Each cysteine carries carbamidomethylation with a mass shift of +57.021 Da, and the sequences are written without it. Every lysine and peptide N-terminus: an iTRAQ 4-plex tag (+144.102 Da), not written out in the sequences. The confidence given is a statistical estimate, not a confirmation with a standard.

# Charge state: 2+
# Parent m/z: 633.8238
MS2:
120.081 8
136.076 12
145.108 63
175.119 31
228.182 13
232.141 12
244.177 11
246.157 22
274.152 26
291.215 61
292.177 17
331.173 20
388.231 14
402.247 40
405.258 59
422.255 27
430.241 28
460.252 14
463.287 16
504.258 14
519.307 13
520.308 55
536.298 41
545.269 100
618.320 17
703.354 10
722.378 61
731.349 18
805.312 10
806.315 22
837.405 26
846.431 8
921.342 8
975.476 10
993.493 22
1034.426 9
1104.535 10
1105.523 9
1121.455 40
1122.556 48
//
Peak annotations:
  291.22 y1 +K
  405.26 y2 +N
  536.30 y3 +M
  722.38 y4 +W
  837.41 y5 +D
  993.49 y7 +GV
  274.15 b1 +E
  331.17 b2 +G
  430.24 b3 +V
  545.27 b4 +D
  731.35 b5 +W
  388.23 y2-NH3
  975.48 y7-H2O
  246.16 a1
  402.25 a3
  703.35 a5
  145.11 whole tag
Leading candidate: EGVDWMNK
Est. probability: 99%
Modified residues: only the fixed ones
Calculated mass: 1265.6318 Da
Precursor error: +1.0 ppm
Explained intensity: 59%
Backbone bonds with an ion: 7 of 7
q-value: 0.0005
From protein: NADH dehydrogenase [ubiquinone] flavoprotein 1, mitochondrial (Ndufv1, Q91YT0)
Protein positions: 387-394
Stretches of unproven order: none

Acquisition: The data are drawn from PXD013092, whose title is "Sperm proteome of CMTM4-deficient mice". Sample: Mus musculus. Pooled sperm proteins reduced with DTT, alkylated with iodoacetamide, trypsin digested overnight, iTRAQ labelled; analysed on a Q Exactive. The sample: material: sperm; itraq mix: Cmtm4 knockout and wild type. Digestion enzyme: trypsin. Acquisition was done on Q Exactive.